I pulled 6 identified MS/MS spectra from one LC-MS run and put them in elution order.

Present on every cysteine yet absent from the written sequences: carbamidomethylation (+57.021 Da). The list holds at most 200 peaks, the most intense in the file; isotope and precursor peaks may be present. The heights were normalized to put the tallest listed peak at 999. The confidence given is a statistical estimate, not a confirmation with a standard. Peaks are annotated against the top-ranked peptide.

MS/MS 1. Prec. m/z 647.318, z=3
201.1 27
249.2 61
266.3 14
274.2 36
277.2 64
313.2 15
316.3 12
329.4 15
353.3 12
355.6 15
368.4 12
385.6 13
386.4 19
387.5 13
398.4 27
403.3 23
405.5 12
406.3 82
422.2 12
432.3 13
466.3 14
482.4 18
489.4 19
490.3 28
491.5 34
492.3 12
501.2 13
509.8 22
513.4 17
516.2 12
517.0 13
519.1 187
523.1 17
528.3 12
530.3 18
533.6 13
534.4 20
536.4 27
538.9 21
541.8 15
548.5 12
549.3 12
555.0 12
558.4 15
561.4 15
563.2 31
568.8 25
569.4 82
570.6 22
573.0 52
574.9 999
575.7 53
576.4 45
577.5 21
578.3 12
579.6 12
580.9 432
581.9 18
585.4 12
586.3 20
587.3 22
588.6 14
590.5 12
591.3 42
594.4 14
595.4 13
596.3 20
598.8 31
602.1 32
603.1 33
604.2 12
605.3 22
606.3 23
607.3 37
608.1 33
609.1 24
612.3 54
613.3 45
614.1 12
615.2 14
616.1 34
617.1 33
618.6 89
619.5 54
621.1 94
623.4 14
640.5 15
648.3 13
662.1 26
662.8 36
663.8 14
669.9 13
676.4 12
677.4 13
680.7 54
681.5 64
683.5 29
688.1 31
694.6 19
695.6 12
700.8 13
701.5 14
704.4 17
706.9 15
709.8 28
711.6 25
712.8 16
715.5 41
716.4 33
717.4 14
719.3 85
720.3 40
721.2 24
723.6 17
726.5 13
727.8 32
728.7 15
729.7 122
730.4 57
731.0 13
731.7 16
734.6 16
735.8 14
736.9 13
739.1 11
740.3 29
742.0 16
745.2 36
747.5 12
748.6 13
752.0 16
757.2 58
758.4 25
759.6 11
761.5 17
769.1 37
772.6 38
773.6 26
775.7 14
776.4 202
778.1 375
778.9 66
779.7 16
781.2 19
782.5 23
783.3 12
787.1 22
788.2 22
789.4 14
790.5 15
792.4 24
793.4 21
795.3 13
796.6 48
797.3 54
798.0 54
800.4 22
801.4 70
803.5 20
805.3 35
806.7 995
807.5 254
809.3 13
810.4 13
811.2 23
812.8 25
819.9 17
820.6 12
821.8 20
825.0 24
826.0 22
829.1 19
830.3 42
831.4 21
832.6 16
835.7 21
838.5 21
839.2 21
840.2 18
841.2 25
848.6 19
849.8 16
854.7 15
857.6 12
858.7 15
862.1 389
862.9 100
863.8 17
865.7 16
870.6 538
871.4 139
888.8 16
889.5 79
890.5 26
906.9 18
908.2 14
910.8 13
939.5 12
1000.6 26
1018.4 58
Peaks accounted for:
y12^2: 729.7
y13^2: 778.1
y14^2: 806.7
y15^2: 870.6
y15^3: 580.9
b2: 201.1
y4 or y13^3: 519.1
Sequence: TVQGPPSSDYIFERESK
Certainty: confident
Formula: C85H130N22O30
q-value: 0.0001
Observed mass: 1938.932 Da

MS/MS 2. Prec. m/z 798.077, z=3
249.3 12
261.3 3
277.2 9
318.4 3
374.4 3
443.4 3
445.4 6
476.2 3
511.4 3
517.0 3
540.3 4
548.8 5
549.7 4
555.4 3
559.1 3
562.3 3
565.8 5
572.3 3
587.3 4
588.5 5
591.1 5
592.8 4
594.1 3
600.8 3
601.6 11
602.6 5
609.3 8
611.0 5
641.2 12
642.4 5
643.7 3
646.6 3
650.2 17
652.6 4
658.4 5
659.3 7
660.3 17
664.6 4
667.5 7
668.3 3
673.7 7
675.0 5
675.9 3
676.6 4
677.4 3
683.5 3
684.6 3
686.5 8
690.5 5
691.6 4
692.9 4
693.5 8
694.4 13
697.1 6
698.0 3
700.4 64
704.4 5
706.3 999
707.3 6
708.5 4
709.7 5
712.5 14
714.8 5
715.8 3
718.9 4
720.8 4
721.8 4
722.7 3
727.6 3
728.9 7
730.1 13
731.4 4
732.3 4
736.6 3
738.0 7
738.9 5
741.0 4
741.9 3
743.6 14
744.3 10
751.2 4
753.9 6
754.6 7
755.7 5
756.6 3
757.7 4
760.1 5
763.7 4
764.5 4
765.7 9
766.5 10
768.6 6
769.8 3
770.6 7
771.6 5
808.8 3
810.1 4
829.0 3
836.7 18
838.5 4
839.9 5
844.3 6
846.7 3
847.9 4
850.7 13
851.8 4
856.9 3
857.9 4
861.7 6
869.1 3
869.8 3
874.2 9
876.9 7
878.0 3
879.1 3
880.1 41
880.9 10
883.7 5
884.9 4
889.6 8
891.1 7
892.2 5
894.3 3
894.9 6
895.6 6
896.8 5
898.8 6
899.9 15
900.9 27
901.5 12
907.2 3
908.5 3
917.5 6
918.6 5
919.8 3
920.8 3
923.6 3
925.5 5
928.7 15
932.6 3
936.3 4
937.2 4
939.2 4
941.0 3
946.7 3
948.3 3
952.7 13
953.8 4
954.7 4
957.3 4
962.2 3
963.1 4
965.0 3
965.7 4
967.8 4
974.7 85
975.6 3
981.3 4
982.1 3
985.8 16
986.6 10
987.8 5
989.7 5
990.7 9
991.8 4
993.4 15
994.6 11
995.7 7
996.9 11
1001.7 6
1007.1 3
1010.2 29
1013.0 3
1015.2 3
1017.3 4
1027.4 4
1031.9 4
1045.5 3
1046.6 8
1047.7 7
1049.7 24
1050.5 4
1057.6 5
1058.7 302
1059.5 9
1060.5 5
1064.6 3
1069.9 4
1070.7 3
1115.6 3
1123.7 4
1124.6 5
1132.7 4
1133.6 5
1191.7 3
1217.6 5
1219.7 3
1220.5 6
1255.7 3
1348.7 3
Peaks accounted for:
y16^2: 900.9
y17^2: 974.7
y18^2: 1010.2
y19^2: 1058.7
y19^3: 706.3
b12^2: 700.4
y19-H2O^2: 1049.7
Sequence: YLPAFENVLKSHGQDYLVGNK
Certainty: fairly confident
Formula: C110H166N28O32
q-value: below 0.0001
Observed mass: 2391.209 Da

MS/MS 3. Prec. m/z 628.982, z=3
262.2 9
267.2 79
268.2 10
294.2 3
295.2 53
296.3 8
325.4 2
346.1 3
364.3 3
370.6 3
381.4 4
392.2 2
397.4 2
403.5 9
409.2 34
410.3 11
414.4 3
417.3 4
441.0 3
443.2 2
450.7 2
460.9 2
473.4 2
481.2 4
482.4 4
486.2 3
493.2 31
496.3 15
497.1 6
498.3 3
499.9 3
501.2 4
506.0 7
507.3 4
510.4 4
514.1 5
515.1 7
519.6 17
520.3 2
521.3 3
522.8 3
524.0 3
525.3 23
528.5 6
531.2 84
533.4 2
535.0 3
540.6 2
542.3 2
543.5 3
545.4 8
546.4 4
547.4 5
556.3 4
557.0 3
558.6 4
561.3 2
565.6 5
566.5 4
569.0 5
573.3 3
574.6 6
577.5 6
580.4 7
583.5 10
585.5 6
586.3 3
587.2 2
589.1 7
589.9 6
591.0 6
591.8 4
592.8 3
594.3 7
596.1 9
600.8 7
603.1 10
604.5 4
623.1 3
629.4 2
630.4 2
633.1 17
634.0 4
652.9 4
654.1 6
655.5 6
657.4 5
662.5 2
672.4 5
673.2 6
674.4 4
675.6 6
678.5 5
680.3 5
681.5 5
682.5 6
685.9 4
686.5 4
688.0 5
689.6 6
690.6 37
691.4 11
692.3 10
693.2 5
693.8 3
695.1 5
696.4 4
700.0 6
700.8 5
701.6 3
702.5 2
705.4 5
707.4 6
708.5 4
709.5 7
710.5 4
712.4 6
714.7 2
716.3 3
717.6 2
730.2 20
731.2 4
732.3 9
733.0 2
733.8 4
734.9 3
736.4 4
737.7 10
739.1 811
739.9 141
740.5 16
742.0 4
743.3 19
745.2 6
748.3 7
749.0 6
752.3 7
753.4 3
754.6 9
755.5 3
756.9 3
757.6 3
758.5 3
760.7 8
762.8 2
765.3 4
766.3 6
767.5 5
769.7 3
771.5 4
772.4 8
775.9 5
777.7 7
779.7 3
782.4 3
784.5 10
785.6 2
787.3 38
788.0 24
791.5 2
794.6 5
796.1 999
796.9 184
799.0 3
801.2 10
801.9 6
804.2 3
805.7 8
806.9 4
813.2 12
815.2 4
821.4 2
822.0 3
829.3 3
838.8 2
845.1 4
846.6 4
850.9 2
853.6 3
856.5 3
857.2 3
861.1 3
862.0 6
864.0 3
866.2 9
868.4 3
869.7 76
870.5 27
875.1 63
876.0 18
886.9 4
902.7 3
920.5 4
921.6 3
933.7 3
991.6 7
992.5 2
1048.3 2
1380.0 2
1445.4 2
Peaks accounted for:
y13^2: 690.6
y14^2: 739.1
y14^3: 493.2
y15^2: 796.1
y15^3: 531.2
y16^2: 869.7
b2: 295.2
b3: 409.2
a2: 267.2
b3 M+1: 410.3
Sequence: FFNPDSWADLFKAAGAK
Certainty: fairly confident
Formula: C90H125N21O24
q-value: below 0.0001
Observed mass: 1883.924 Da

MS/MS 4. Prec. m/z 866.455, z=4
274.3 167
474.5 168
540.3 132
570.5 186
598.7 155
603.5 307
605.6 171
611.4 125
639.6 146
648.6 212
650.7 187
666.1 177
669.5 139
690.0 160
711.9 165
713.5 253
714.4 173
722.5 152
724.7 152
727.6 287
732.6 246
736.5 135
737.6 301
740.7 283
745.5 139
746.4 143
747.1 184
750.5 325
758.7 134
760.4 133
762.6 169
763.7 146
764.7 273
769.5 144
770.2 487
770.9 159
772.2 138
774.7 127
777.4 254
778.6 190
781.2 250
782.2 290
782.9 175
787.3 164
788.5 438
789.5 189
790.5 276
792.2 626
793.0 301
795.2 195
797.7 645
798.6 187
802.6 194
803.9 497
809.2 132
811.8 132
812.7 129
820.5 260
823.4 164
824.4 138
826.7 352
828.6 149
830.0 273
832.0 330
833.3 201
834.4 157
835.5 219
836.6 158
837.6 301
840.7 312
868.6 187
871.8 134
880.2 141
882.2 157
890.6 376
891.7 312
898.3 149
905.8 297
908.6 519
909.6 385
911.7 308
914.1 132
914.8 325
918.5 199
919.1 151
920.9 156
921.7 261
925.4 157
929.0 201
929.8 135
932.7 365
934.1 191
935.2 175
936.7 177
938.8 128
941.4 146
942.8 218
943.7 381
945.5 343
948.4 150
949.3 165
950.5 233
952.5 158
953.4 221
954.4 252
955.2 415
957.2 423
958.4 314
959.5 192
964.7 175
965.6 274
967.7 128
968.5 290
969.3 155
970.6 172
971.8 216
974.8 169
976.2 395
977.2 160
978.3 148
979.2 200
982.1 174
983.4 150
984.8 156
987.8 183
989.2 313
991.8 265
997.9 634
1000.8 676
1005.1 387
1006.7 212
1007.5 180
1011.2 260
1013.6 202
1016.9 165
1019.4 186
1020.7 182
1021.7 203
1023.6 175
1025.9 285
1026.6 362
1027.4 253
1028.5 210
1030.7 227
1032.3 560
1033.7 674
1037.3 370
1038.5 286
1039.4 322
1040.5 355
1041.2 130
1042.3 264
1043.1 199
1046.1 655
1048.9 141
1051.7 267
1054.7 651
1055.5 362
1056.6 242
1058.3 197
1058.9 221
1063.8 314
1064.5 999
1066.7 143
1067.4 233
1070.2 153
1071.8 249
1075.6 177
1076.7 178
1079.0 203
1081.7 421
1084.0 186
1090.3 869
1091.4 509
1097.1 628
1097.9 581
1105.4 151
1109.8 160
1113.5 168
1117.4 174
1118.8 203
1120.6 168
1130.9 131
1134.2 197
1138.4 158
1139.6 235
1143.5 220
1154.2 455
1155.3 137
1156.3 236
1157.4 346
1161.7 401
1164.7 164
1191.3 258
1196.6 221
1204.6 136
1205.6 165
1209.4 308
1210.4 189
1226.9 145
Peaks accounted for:
y2: 274.3
y5: 603.5
y6: 750.5
y8: 908.6
y20^2: 1134.2
b11: 1196.6
b16^2: 890.6
b18^2: 997.9
b19^2: 1054.7
b21^2: 1154.2
y8 M+1: 909.6
Sequence: QREELGQGLQGVEQKVQSLQATFGTFESLVR
Certainty: confident
Formula: C150H244N44O50
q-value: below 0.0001
Observed mass: 3461.791 Da

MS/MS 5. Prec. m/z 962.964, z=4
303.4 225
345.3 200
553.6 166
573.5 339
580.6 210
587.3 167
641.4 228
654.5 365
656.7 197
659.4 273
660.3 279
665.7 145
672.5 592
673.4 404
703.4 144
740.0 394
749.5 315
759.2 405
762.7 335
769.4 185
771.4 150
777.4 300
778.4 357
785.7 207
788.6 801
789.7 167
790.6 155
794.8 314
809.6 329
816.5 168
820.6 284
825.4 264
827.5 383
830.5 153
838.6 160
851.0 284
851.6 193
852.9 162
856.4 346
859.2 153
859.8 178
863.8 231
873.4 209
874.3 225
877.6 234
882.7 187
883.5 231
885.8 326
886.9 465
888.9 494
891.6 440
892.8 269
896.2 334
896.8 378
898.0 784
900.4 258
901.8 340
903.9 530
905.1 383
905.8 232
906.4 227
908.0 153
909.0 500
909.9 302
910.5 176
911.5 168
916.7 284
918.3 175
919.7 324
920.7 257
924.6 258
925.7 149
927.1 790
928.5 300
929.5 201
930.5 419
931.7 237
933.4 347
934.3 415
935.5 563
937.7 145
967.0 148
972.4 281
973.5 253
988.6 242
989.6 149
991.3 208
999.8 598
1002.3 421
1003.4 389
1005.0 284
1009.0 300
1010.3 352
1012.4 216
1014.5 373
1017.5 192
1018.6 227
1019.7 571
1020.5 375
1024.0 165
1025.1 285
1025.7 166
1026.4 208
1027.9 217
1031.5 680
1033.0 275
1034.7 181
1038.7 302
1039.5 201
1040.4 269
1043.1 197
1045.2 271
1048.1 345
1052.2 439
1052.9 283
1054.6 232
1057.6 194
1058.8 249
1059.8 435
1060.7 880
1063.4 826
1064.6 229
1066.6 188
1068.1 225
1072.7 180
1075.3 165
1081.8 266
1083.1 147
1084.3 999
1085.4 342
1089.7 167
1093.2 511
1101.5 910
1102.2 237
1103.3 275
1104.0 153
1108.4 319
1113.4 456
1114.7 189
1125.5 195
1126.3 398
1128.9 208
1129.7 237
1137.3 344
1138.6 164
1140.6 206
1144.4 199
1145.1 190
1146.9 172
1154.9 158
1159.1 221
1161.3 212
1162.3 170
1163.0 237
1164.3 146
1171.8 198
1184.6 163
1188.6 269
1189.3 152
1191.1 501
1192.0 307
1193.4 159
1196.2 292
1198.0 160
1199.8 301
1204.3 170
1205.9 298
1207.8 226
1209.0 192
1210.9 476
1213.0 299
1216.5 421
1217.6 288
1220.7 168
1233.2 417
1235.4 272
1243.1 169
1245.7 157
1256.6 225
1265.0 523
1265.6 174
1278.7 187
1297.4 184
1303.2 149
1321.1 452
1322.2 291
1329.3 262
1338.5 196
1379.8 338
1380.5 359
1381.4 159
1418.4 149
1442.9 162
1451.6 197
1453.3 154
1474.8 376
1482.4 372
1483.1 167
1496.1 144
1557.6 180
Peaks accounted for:
y2: 303.4
y5: 659.4
y6: 788.6
y7: 901.8
y8: 1014.5
y9: 1129.7
y16^2: 1019.7
y17^2: 1084.3
y19^2: 1191.1
y19^3: 794.8
y20^2: 1265.0
y21^2: 1329.3
y22^2: 1379.8
y23^2: 1453.3
y27^3: 1093.2
b3: 345.3
b5: 573.5
b6: 672.5
b14^2: 785.7
b24^2: 1418.4
b25^2: 1474.8
y6 M+1: 789.7
Sequence: SKEDLVSQGFTEFTIEDFHNTFM(+15.99)DLIEQVEKR
Certainty: confident
Formula: C170H258N42O58S
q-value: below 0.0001
Observed mass: 3847.827 Da

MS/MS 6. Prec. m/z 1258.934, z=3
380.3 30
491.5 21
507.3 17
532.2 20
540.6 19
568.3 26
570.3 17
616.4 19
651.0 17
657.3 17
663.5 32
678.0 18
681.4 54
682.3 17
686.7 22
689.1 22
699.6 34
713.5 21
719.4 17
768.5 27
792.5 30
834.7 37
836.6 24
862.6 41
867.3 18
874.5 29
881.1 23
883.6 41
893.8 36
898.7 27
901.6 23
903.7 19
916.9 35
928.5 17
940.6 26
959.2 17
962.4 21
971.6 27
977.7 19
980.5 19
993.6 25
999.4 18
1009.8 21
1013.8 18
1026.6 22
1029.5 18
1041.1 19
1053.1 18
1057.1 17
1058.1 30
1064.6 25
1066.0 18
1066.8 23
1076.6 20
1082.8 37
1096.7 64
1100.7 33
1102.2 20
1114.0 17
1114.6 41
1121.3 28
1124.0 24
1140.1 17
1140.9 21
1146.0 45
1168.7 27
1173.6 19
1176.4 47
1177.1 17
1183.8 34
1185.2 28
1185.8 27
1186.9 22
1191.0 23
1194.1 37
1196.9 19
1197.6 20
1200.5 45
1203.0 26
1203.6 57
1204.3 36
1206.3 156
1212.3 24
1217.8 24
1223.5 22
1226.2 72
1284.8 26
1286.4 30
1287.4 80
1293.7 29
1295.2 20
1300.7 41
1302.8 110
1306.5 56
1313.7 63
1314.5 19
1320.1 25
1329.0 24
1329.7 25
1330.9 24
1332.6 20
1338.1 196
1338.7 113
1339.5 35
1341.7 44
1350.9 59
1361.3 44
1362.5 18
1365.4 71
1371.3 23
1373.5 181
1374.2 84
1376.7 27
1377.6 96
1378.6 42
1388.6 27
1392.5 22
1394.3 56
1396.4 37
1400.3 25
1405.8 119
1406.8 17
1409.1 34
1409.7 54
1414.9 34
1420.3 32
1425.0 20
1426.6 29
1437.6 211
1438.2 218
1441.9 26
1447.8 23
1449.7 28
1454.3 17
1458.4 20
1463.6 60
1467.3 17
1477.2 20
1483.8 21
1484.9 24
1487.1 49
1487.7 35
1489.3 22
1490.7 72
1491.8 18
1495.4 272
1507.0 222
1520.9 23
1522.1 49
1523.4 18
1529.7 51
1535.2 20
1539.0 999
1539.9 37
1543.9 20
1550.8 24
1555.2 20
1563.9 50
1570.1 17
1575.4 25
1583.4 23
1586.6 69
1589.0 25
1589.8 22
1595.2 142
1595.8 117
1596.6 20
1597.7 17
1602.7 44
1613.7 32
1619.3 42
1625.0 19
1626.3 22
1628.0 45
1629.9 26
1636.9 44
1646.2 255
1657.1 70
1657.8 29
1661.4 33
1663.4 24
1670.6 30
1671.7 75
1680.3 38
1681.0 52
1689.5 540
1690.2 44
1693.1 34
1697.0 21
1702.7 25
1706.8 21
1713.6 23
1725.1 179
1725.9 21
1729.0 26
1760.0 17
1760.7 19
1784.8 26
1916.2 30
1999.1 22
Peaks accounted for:
y12: 1377.6
y13: 1490.7
y24^2: 1302.8
y25^2: 1338.1
y26^2: 1373.5
y28^2: 1437.6
y29^2: 1495.4
y30^2: 1539.0
y31^2: 1595.2
y32^2: 1646.2
y33^2: 1689.5
y34^2: 1725.1
y36^3: 1206.3
b15: 1300.7
y12 M+1: 1378.6
y13 M+1: 1491.8
Sequence: TGPAASTLSDGAAAEALVESSEVAVIGFFKDM(+15.99)ESDSAK
Certainty: fairly confident
Formula: C161H256N40O62S
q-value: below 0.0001
Observed mass: 3773.780 Da

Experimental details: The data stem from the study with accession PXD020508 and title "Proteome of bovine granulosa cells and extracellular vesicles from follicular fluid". The sample was prepared from Bos taurus. Protease for the digest: trypsin. The experiment used LTQ Orbitrap Velos as its mass spectrometer. The fragment scans are low resolution (about ±0.5 m/z).